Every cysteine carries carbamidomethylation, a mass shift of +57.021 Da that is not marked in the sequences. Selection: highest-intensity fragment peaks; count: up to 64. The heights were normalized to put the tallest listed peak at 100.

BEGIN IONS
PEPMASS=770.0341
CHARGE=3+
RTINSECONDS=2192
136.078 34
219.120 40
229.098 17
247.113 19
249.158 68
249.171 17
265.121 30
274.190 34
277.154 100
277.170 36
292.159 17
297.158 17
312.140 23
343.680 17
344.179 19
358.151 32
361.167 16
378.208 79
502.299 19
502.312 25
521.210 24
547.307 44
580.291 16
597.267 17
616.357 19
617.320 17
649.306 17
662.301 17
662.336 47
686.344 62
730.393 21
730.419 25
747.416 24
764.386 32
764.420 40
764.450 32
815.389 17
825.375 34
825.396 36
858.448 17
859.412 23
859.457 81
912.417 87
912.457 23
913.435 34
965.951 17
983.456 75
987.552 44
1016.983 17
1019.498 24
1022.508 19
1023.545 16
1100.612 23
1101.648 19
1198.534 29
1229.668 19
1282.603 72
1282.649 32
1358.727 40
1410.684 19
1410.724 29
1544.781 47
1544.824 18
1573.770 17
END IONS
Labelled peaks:
m/z 547.307: y4
m/z 662.336: y5
m/z 825.396: y6
m/z 912.417: y7
m/z 983.456: y8
m/z 1282.603: y11
m/z 1410.724: y12
m/z 1573.770: y13
m/z 965.951: y16++
m/z 277.154: b2
m/z 378.208: b3
m/z 815.389: b14-NH3++
m/z 249.158: a2
m/z 521.210: internal-PMEY
m/z 649.306: internal-PMEYK
m/z 136.078: imm. Y
Interpretation: IYTPMEYKGELASYDMQLR
How sure: 0.99
Close rivals: none found
Elemental formula: C103H158N24O32S2
Error: -4.8 ppm
Share of listed intensity explained: 37%
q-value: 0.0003
Protein: Isocitrate dehydrogenase [NAD] subunit, mitochondrial (Idh3b, Q91VA7)
Location: 114-132
Species: Mus musculus
Measured neutral mass: 2307.080 Da
Order not fixed by the main ion series: I1-Y2, P4-E6, G9-L11, M16-R19

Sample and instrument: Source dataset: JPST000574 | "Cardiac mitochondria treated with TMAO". The sample was prepared from Mus musculus. Experimental condition: run type: fraction series; material: cardiac mitochondria; extract: SDS-PAGE in-gel tryptic digest. For digestion, trypsin was used. Instrument = TripleTOF 5600.